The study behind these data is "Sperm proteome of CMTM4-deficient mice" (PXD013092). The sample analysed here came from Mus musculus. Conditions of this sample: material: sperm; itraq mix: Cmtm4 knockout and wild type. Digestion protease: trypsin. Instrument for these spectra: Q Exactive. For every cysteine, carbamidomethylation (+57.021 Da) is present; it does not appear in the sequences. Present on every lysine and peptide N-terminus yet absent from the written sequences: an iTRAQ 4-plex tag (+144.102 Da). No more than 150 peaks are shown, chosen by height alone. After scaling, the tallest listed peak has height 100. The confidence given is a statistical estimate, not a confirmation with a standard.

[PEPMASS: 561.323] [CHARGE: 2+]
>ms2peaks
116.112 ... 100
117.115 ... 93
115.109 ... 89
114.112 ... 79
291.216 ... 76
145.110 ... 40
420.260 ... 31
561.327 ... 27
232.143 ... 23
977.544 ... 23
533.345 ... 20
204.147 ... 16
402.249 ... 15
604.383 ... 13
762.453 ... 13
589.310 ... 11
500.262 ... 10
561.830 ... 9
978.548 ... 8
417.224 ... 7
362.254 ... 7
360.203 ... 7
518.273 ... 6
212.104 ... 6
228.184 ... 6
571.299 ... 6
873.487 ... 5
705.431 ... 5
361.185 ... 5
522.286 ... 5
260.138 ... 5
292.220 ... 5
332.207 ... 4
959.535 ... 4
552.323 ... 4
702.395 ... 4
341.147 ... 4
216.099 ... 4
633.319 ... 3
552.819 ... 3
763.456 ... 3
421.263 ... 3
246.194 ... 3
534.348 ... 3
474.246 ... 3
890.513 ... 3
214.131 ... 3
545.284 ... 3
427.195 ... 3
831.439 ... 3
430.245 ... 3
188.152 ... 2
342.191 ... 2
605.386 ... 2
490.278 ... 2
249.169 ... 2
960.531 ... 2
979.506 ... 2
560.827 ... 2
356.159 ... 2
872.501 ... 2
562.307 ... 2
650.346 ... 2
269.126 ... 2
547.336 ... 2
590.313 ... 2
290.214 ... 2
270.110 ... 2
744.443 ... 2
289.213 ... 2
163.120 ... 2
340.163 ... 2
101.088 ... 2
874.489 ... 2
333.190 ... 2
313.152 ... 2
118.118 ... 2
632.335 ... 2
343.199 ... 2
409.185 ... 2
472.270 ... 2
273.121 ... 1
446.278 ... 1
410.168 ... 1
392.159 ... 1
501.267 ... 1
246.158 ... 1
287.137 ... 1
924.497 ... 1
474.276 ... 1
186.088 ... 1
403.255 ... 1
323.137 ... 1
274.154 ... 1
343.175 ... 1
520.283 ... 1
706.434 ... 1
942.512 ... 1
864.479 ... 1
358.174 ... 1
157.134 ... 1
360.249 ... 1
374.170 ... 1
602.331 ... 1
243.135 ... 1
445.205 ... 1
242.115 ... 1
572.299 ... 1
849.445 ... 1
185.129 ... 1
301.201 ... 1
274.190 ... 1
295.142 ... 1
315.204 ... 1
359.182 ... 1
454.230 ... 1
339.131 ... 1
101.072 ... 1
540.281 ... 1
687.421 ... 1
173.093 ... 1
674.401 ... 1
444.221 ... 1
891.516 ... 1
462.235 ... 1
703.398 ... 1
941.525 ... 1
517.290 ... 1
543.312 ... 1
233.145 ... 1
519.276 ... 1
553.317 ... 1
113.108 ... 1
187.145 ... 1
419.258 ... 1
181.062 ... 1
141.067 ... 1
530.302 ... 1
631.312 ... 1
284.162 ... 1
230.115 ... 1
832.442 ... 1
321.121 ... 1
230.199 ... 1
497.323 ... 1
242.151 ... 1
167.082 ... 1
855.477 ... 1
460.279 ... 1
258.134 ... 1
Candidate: SQGTALEK
Estimated probability: 0.99
Modified residues: only the fixed ones
Molecular formula: C42[13C]6H84N12[15N]2O16
Explained intensity: 81%
Protein: Malate dehydrogenase, cytoplasmic (Mdh1, P14152)
Location: 111-118
Precursor neutral mass: 1120.631 Da
Order not fixed by the main ion series: none
Peak identities:
imm Q	101.072
reporter ion	114.112
reporter ion	115.109
reporter ion	116.112
reporter ion	117.115
reporter ion 13C	118.118
cleaved tag	145.110
int. AL-CO	157.134
int. TA	173.093
int. AL	185.129
int. QG	186.088
a1	204.147
int. GTA-H2O	212.104
int. GTA	230.115
b1	232.143
b1 13C	233.145
int. LE	243.135
int. QGT-H2O	269.126
y1-NH3	274.190
int. QGT	287.137
y1	291.216
y1 13C	292.220
a2	332.207
b2-H2O	342.191
b2-NH3	343.175
int. GTAL	343.199
int. QGTA	358.174
b2	360.203
y2-H2O	402.249
y2-H2O 13C	403.255
b3	417.224
y2	420.260
y2 13C	421.263
a4	490.278
b4-H2O	500.262
b4-H2O 13C	501.267
b4	518.273
b4 13C	519.276
y3	533.345
y3 13C	534.348
parent-H2O 2+	552.323
parent 2+	561.327
parent 2+ 13C	561.830
b5-H2O	571.299
b5-H2O 13C	572.299
b5	589.310
b5 13C	590.313
y4	604.383
y4 13C	605.386
a6	674.401
y5-H2O	687.421
b6	702.395
b6 13C	703.398
y5	705.431
y5 13C	706.434
y6-H2O	744.443
y6	762.453
y6 13C	763.456
b7	831.439
b7 13C	832.442
y7-H2O	872.501
y7-NH3	873.487
y7-NH3 13C	874.489
y7	890.513
y7 13C	891.516